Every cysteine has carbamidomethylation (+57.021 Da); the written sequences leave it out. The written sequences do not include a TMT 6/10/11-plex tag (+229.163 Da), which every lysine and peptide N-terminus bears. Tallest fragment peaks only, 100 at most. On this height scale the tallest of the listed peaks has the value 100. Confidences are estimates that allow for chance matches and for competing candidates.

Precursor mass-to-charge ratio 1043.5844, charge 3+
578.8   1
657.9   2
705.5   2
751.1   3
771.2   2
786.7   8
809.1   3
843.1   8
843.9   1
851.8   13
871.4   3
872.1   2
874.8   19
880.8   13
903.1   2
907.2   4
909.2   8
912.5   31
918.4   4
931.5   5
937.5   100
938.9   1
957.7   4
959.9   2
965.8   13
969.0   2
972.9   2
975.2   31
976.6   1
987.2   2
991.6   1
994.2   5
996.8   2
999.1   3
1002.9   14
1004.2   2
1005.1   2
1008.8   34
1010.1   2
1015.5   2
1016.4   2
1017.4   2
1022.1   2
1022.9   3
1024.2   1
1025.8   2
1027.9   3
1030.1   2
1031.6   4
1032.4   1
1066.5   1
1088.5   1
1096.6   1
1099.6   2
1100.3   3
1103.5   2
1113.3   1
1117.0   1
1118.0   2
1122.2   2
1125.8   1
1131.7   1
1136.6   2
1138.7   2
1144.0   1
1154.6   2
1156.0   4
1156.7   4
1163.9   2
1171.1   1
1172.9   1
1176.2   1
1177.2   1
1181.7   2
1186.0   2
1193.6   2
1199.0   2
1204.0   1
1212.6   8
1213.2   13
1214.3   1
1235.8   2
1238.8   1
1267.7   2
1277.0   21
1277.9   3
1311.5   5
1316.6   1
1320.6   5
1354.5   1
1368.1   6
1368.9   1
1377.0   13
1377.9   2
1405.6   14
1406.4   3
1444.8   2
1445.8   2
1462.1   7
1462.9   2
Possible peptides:
- KVNNIETGWALGATFHLLQSLGITS	confident
Mods: only the fixed ones
Molecular formula: C137[13C]8H232N34[15N]2O40
Theoretical neutral mass: 3127.7436 Da
Bond coverage: 13 of 24
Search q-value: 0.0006
Source protein: Ectonucleoside triphosphate diphosphohydrolase 5 (Entpd5, Q6P6S9)
Position in protein: 403-427
Order not fixed by the main ion series: K1-W9, F15-H16, L17-Q19
Ions assigned: {"751.1": "b9(2+)", "786.7": "b10(2+)", "843.1": "b11(2+)", "851.8": "b19(3+)", "871.4": "b12(2+)", "880.8": "b20(3+)", "907.2": "b13(2+)", "931.5": "y9", "937.5": "b22(3+)", "957.7": "b14(2+)", "975.2": "b23(3+)", "1002.9": "b24-H2O(3+) or b24-NH3(3+)", "1008.8": "b24(3+)", "1277.0": "b19(2+)", "1377.0": "b21(2+)", "1405.6": "b22(2+)", "1444.8": "y14", "1445.8": "y14 13C", "1462.1": "b23(2+)"}

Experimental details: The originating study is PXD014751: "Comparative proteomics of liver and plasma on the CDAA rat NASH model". The origin of the sample is Rattus norvegicus. Sample conditions: strain: Han Wistar (RjHan:WI); time: 12 weeks on diet; diet: CDAA and CSAA animals mixed in one TMT plex. Cleavage enzyme: trypsin. Acquisition details: instrument Orbitrap Fusion Lumos, fragmentation CID. Fragments were measured at unit resolution, so match them within 0.5 m/z.